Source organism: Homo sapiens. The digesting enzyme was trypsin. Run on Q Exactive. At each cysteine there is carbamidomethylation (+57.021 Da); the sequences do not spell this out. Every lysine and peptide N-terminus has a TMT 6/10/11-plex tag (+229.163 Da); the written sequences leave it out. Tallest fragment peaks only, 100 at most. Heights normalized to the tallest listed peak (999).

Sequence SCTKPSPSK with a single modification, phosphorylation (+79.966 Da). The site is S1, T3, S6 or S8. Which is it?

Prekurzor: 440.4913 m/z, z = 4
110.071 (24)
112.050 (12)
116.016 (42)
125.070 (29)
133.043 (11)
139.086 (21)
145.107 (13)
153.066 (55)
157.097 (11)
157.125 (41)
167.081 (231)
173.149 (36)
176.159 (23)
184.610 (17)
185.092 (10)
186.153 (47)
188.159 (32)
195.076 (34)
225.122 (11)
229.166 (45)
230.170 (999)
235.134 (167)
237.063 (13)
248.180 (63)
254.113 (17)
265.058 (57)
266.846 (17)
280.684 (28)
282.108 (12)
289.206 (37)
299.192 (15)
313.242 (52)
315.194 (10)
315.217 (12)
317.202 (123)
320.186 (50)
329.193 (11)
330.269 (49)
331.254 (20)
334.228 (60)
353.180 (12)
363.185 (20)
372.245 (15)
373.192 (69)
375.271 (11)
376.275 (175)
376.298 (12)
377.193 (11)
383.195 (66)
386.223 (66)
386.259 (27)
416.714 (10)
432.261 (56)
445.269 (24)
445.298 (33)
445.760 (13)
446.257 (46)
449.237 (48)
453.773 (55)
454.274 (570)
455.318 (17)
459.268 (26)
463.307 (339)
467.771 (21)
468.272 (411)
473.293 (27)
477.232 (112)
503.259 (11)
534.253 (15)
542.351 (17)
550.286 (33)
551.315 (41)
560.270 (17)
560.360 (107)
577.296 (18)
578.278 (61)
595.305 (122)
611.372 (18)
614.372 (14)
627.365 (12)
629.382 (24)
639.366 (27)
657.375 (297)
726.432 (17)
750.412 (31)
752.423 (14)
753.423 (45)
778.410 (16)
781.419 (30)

The modification sits at S6, so the peptide is SCTKPS(ph)PSK. The assignment to S6 agrees with y3(2+) at 280.684, y2 at 463.307 and y3 at 560.360, while the assignment to S8 does not. The assignment to S6 agrees with b4(2+) at 468.272 and b3 at 578.278, while the assignment to T3 does not. What is seen for b1 at 317.202, b4(2+) at 468.272 and b2 at 477.232 fits S6 and does not fit S1.

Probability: 99%
Assigned peaks:
133.043 → immonium C(cam)
230.170 → cleaved tag
280.684 → y3(2+)
289.206 → a1
315.194 → y4-98(2+)
317.202 → b1
376.275 → y1
445.298 → y2-18
449.237 → a2
459.268 → b4-18(2+)
463.307 → y2
468.272 → b4(2+)
477.232 → b2
542.351 → y3-18
550.286 → a3
551.315 → b6-98(2+)
560.270 → b3-18
560.360 → y3
578.278 → b3
629.382 → y4-98
726.432 → y5-98